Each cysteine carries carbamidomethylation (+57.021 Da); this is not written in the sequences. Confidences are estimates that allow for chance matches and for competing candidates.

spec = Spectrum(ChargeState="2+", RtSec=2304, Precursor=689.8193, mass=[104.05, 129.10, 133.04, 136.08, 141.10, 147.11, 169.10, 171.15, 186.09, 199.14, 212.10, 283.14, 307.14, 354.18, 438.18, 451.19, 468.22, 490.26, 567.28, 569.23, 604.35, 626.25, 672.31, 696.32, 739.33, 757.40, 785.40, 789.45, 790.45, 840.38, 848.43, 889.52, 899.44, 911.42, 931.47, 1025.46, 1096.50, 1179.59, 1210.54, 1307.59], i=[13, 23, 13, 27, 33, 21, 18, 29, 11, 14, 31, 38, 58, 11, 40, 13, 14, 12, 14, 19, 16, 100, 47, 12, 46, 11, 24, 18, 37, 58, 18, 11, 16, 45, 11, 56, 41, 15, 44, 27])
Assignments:
147.11	y1 +K
307.14	y2 +C
438.18	y3 +M
569.23	y4 +M
626.25	y5 +G
739.33	y6 +I
840.38	y7 +T
911.42	y8 +A
1025.46	y9 +N
1096.50	y10 +A
1210.54	y11 +N
1307.59	y12 +P
169.10	b2 +AP
283.14	b3 +N
354.18	b4 +A
468.22	b5 +N
129.10	y1-H2O
451.19	b5-NH3
141.10	a2
186.09	NA internal
212.10	PN internal
104.05	immonium M
133.04	immonium C(cam)
Call: APNANATIGMMCK
Conf.: confident, 99%
Alternatives: none close
Modifications: only the fixed ones
Molecular formula: C55H95N17O18S3
Calculated monoisotopic mass: 1377.6203 Da
Mass error: +2.7 ppm
Backbone bonds with an ion: 12 of 12
Protein match: Aminotransferase class I/II-fold pyridoxal phosphate-dependent enzyme (FUT82_11420, A0A0B7GXY0)
Residues whose order the peaks leave open: none
Looks chimeric with: ARPDTMINTAM(ox)STGEVEVK (3+, m/z 689.34): b6 672.31, b7 785.40, y8 848.43, b8 899.44

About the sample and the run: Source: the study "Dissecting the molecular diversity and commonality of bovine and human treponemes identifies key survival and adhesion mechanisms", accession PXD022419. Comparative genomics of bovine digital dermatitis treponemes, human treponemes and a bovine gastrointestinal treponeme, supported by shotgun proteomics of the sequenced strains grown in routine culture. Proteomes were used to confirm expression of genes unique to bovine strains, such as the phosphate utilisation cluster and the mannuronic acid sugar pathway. Sample details: organism: Treponema phagedenis; material: cell pellet. Proteolysis: trypsin. What were the spectra measured on? Q Exactive.